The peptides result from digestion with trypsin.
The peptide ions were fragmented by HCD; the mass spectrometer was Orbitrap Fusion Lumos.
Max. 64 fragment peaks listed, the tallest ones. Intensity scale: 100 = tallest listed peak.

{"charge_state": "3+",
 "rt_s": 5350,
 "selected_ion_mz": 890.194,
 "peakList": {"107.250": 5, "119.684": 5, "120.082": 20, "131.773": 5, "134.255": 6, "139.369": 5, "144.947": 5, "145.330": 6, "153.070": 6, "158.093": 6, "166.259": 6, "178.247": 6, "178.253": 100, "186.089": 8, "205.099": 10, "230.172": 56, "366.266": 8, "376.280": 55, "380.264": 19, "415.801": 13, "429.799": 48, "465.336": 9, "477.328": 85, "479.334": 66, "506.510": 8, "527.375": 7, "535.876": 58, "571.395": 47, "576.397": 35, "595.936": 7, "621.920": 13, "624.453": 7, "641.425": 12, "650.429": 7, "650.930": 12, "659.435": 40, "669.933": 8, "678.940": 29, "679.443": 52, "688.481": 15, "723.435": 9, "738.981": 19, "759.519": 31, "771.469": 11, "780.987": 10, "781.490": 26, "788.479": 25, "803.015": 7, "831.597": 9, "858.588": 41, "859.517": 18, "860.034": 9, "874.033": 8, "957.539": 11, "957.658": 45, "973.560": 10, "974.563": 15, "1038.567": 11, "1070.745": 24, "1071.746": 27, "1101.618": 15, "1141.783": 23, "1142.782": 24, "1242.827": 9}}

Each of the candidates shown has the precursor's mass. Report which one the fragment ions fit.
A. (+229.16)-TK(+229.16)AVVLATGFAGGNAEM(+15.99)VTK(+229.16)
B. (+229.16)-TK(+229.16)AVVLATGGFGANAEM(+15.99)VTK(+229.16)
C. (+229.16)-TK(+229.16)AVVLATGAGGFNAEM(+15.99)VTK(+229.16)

Candidate B, (+229.16)-TK(+229.16)AVVLATGGFGANAEM(+15.99)VTK(+229.16). The matched b and y ions number 19 for A, 21 for B and 19 for C.

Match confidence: almost certain
Annotation: 477.328: y2 | 479.334: b5++ | 535.876: b6++ | 230.172: tag ion | 376.280: y1 | 429.799: b4++ | 571.395: b7++ | 957.658: b5 | 858.588: b4 | 659.435: y4-CH4SO | 576.397: y3 | 759.519: b3 | 678.940: b10++ | 1071.746: b6 iso1 | 788.479: y5-CH4SO | 1070.745: b6 | 1142.782: b7 iso1 | 1141.783: b7 | 120.082: imm. F | 380.264: b3++ | 859.517: y6-CH4SO | 688.481: b2 | 1101.618: y9-CH4SO | 621.920: b8++ | 641.425: b9-H2O++ | 1038.567: b17-NH3++ | 973.560: b16++ | 780.987: b12++ | 205.099: int GF | 1242.827: b8 | 723.435: y4 | 186.089: int AN | 669.933: b10-H2O++ | 650.429: b9++ | 158.093: int AN-CO